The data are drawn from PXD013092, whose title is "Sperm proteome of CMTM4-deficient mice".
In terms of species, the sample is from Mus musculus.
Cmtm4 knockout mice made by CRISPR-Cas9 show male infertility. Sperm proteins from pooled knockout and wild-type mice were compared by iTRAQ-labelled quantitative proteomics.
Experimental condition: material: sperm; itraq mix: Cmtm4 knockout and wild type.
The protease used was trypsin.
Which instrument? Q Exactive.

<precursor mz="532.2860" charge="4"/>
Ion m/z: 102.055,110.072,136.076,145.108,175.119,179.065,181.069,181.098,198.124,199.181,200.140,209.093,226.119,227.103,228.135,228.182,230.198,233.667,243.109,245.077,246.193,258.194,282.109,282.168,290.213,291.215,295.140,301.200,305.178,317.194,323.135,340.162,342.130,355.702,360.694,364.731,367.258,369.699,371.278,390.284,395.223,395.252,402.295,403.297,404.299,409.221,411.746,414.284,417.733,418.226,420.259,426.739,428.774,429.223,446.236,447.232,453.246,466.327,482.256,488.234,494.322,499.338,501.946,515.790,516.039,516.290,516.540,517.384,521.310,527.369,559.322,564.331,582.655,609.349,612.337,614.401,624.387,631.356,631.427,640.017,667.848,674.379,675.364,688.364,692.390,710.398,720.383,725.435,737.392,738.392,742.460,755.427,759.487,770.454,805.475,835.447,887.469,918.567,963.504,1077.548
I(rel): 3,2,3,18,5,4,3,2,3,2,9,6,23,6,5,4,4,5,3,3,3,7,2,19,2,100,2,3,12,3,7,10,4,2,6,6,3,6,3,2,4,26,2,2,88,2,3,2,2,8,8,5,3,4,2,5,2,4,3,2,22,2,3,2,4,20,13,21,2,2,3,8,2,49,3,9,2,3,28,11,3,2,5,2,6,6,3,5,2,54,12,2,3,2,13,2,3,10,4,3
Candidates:
- [iTRAQ4plex]-M[Oxidation]LK[iTRAQ4plex]DEMNK[iTRAQ4plex]EIEAAR (moderate)
- [iTRAQ4plex]-MLK[iTRAQ4plex]DEM[Oxidation]NK[iTRAQ4plex]EIEAAR (very weak)
Source protein: Outer dense fiber protein 2 (Odf2, A3KGV1)
Residues: 573-586
Taxon: Mus musculus
Fragment annotation (top candidate):
- immonium E, 102.055
- tag ion, 145.108
- y1, 175.119
- y3, 317.194
- y4, 446.236
- precursor-64^4, 516.290
- precursor-64^4 iso1, 516.540
- y5, 559.322
- y13^3, 612.337
- y10^2, 667.848
- y6, 688.364